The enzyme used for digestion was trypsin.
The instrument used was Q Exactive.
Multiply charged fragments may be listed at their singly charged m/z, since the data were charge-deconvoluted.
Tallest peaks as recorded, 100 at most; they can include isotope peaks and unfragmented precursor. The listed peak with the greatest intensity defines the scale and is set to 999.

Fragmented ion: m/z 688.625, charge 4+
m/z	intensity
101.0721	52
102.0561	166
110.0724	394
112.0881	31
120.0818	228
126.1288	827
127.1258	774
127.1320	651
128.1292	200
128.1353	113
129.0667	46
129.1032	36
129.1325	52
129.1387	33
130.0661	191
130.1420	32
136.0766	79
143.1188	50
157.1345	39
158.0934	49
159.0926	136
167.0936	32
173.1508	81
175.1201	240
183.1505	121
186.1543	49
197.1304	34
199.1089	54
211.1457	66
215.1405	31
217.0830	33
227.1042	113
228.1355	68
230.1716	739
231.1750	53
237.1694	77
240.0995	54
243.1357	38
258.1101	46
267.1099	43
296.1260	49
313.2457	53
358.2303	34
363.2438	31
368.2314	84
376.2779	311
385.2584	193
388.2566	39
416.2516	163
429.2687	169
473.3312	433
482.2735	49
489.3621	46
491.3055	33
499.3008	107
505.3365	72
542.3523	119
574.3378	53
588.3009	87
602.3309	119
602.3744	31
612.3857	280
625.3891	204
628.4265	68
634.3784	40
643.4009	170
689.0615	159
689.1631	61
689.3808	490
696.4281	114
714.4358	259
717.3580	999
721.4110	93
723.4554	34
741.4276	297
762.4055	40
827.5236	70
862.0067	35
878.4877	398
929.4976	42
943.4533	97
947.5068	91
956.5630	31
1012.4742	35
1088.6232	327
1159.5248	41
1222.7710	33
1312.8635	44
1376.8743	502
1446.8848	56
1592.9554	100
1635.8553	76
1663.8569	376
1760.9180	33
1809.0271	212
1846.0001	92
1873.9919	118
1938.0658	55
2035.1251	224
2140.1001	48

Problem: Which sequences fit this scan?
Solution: [TMT6plex]-WWDPESEFK[TMT6plex]PLHELNPLR [0.99]

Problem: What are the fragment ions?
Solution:
imm E	102.0561
imm H	110.0724
imm R-NH3	112.0881
imm F	120.0818
reporter	126.1288
reporter	127.1258
reporter	127.1320
reporter	128.1292
reporter	128.1353
reporter	129.1325
reporter	129.1387
reporter	130.1420
y1-NH3	158.0934
imm W	159.0926
y1	175.1201
int(PL-CO)	183.1505
int(PE-CO)	199.1089
int(PL)	211.1457
int(EL-CO)	215.1405
int(ES)	217.0830
int(PE)	227.1042
int(LN)	228.1355
cleaved tag	230.1716
cleaved tag 13C	231.1750
int(EL)	243.1357
int(HE)	267.1099
y3-NH3	368.2314
y3	385.2584
a1	388.2566
b1	416.2516
y4-NH3	482.2735
y4	499.3008
int(FK[TMT6plex])	505.3365
a2	574.3378
b2	602.3309
y5	612.3857
int(EFK[TMT6plex])	634.3784
y10-H2O^2+	714.4358
b3	717.3580
int(SEFK[TMT6plex])	721.4110
y6	741.4276
y7	878.4877
b5	943.4533
int(PESEFK[TMT6plex])	947.5068
b6-H2O	1012.4742
y9	1088.6232
b7	1159.5248
y11	1592.9554
a9	1635.8553
b9	1663.8569
b10	1760.9180
y13	1809.0271
a11	1846.0001
b11	1873.9919
y14	1938.0658
y15	2035.1251
b13	2140.1001

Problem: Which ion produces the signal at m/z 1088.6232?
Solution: m/z 1088.6232 is labelled y9, which refers to the last 9 residues (PLHELNPLR), charge 1+.